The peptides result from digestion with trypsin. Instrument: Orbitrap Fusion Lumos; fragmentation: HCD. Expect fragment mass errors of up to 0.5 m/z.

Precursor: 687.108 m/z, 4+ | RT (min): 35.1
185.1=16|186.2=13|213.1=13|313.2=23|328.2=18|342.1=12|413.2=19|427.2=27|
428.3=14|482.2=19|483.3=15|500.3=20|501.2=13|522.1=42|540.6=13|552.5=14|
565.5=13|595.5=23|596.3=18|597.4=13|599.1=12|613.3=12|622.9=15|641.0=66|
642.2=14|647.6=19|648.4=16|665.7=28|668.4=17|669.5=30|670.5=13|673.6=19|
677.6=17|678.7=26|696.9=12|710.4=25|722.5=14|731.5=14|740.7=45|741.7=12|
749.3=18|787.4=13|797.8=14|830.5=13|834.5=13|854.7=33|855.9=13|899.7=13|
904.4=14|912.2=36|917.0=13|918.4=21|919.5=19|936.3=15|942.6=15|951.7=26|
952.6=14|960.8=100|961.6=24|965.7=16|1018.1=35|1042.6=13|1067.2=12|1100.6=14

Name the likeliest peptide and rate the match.
NANTVLVNPDDISILSHTTHNQTLK (0.99)

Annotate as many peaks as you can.
960.8 -> y17++, 641.0 -> y17+++, 740.7 -> y13++, 912.2 -> y16++, 854.7 -> y15++, 500.3 -> b5, 482.2 -> b5-H2O, 677.6 -> b13++, 942.6 -> y8, 696.9 -> y12++, 1067.2 -> y19++, 613.3 -> b6

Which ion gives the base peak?
m/z 960.8 is assigned as y17++, that is, the last 17 residues (PDDISILSHTTHNQTLK), charge 2+.

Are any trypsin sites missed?
Missed sites: 0.